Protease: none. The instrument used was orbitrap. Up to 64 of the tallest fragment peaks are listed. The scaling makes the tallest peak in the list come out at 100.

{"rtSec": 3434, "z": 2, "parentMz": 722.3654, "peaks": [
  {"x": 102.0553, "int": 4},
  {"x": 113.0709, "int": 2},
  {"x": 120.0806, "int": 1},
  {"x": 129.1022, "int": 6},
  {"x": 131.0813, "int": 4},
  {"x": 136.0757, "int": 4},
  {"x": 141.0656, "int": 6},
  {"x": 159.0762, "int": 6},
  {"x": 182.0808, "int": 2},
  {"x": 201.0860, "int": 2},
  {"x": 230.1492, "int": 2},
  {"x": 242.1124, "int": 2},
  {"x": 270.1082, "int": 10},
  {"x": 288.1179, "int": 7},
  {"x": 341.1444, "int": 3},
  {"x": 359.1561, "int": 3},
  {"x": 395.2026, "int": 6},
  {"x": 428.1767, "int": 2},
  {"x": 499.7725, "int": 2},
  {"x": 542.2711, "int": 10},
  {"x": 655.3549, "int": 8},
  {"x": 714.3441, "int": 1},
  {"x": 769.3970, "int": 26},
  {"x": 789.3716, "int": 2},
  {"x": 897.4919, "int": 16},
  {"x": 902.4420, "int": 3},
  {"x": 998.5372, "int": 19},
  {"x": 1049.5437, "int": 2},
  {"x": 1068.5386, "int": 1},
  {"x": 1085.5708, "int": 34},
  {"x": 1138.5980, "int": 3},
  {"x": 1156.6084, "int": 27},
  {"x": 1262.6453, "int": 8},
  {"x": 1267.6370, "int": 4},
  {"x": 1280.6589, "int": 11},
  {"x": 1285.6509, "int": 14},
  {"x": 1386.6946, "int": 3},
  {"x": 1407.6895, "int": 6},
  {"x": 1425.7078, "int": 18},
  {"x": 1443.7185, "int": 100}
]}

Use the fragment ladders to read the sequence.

Precursor neutral mass is 1442.716 Da (m/z 722.3654, charge state 2+).

We read the y series from the C-terminus, starting from water plus a proton (19.018):
y1 182.0808: +163.0630 = Y
y3 395.2026: +213.1218 = a gap (could be G + R, or N + V, in either order)
y4 542.2711: +147.0685 = F
y5 655.3549: +113.0838 = L/I
y6 769.3970: +114.0421 = N
y7 897.4919: +128.0949 = K
y8 998.5372: +101.0453 = T
y9 1085.5708: +87.0336 = S
y10 1156.6084: +71.0376 = A
y11 1285.6509: +129.0425 = E
y12 1386.6946: +101.0437 = T
Taking the last y ion from MH+ leaves 57.03 = G

b series, N-terminal residue first, counted from a proton (1.007):
b2 159.0762: +158.0689 = a gap (could be A + S, or G + T, in either order)
b3 288.1179: +129.0417 = E
b4 359.1561: +71.0382 = A
b? 789.3716: +430.2155 = an unassigned stretch
b? 1262.6453: +473.2737 = an unassigned stretch
Going from the last b ion to the whole peptide (MH+ minus water): 163.07 = Y

Partial sequence: GTEASTKNLF(213.1218 Da)Y. L stands for leucine or isoleucine, which have the same mass.

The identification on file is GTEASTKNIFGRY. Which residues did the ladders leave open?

213.1218 Da is GR, whose residues add up to 213.123.
The peptide's calculated mass is 1442.715 Da.

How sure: 0.99
Peak identities: 102.0553 -> immonium E, 120.0806 -> immonium F, 131.0813 -> a2, 136.0757 -> immonium Y, 141.0656 -> b2-H2O, 159.0762 -> b2, 182.0808 -> y1, 201.0860 -> internal-EA, 230.1492 -> internal-TK, 270.1082 -> b3-H2O, 288.1179 -> b3, 341.1444 -> b4-H2O, 359.1561 -> b4, 395.2026 -> y3, 428.1767 -> b5-H2O, 499.7725 -> y8^2, 542.2711 -> y4, 655.3549 -> y5, 769.3970 -> y6, 789.3716 -> b8, 897.4919 -> y7, 998.5372 -> y8, 1068.5386 -> y9-NH3, 1085.5708 -> y9, 1138.5980 -> y10-H2O, 1156.6084 -> y10, 1262.6453 -> b12, 1267.6370 -> y11-H2O, 1285.6509 -> y11, 1386.6946 -> y12, 1443.7185 -> parent